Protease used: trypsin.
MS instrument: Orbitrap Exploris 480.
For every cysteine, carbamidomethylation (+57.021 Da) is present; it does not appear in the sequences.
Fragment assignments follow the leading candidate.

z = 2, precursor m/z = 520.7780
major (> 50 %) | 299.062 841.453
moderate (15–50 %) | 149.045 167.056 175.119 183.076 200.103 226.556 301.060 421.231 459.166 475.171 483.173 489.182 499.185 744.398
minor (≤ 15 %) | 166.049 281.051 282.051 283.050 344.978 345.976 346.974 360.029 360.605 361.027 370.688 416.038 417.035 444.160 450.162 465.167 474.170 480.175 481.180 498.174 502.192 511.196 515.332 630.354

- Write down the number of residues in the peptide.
  Residue count: 9.

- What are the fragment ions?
  175.119 -> y(1) +R, 515.332 -> y(4) +QIV, 630.354 -> y(5) +D, 744.398 -> y(6) +N, 841.453 -> y(7) +P, 421.231 -> y(7)^2, 200.103 -> b(2) +AQ, 183.076 -> b(2)-NH3

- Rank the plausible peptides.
  1. AQPNDQIVR, probability 0.99

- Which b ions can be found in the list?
  b2.

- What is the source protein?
  ATP citrate synthase (FOMPIDRAFT_1136654, S8F2S2, Fomitopsis schrenkii), residues 122 to 130.

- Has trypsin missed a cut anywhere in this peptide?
  Missed sites: 0.

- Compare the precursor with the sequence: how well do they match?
  m/z (calc) = 520.7778; error = +0.4 ppm.